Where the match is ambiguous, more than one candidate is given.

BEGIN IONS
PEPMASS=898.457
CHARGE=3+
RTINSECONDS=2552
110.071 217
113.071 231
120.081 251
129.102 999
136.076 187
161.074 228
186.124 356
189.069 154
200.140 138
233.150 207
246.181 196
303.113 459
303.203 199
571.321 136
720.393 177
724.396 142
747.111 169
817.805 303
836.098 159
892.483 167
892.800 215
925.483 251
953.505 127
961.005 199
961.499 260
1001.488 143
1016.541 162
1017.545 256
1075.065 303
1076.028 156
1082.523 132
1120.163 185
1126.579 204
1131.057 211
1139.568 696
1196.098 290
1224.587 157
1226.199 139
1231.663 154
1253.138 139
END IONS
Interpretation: GMNLEDLAHVTTRNAETFYNLGKV
Confidence: highly likely
Competing matches: none
Mods: none | Elemental formula: C117H185N33O38S | Share of listed intensity explained: 54% | Bonds covered: 10 of 23 | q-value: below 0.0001
Identified fragments: 246.181 y2; 303.203 y3; 925.483 y16²⁺; 961.005 y17²⁺; 1017.545 y18²⁺; 1075.065 y19²⁺; 1139.568 y20²⁺; 1196.098 y21²⁺; 1253.138 y22²⁺; 189.069 b2; 303.113 b3; 1082.523 b19²⁺; 1224.587 b22²⁺; 1131.057 y20-NH3²⁺; 161.074 a2; 186.124 internal GK; 110.071 immonium H; 120.081 immonium F; 136.076 immonium Y; 961.499 y17²⁺ iso1

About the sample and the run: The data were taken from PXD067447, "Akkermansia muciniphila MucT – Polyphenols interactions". The sample derives from Akkermansia muciniphila ATCC BAA-835. Sample conditions: strain: MucT (ATCC BAA-835); material: cells; medium: basal medium; treatment: vehicle control; time: 21 h. The proteins were cleaved with trypsin. The spectra come from Orbitrap Exploris 480, and fragmentation was by HCD.